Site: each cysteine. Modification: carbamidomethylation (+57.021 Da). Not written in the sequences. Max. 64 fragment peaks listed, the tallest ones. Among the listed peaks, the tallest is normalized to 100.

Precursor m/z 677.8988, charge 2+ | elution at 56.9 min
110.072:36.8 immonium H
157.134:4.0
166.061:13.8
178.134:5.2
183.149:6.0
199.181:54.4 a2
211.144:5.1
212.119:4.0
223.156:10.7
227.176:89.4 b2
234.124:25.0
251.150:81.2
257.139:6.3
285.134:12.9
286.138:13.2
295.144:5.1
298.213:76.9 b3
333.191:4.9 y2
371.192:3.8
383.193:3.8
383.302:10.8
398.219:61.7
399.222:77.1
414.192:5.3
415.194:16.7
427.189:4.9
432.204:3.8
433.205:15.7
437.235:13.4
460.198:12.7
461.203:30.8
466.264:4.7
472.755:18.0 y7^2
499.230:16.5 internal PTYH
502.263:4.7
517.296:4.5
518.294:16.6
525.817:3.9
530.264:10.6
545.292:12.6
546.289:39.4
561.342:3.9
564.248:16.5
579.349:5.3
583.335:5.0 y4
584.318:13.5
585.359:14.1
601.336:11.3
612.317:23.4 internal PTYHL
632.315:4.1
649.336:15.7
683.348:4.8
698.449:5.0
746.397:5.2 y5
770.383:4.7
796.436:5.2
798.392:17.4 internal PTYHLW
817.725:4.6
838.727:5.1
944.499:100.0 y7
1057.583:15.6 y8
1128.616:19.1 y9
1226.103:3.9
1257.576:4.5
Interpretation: LLALPTYHLWK (confident, 99%)
Modified residues: none; Calculated monoisotopic mass: 1353.7809 Da; Protein: Mucosal addressin cell adhesion molecule 1 (MADCAM1, Q13477); Precursor neutral mass: 1353.783 Da; Residues whose order the peaks leave open: P5-T6, H8-L9, W10-K11

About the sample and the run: The specimen is from Homo sapiens. The spectra were recorded with HCD fragmentation.